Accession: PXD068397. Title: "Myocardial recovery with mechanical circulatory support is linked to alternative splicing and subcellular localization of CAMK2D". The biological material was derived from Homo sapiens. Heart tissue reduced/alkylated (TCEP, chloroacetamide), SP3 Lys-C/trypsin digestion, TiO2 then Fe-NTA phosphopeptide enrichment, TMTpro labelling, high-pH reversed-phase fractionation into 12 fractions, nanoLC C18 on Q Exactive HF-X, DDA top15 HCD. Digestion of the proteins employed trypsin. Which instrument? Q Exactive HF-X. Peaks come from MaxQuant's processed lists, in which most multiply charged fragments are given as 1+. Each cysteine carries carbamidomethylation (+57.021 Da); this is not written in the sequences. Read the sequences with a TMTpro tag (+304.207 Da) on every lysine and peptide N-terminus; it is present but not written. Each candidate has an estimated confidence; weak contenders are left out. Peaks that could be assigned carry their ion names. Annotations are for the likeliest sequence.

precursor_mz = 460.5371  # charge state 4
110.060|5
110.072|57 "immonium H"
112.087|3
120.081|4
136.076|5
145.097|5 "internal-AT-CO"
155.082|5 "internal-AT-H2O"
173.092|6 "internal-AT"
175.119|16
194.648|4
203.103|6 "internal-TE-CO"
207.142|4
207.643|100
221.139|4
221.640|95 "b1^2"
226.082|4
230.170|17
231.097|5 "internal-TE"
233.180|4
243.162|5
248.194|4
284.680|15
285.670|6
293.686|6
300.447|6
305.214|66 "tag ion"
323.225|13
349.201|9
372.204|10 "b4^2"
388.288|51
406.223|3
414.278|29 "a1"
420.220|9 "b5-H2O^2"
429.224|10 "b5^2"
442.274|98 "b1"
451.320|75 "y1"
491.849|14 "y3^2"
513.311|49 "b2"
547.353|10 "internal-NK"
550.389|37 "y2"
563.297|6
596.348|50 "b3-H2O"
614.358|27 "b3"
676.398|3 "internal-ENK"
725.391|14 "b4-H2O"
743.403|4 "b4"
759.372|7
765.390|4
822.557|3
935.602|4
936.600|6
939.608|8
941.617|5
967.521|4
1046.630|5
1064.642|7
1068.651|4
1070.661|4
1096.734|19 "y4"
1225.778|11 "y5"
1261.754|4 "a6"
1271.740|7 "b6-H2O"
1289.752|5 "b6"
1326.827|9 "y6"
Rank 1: HATENKVK
Est. probability: 0.99
Calculated mass: 1838.1196 Da
Neutral mass: 1838.119 Da
Residues whose order the peaks leave open: none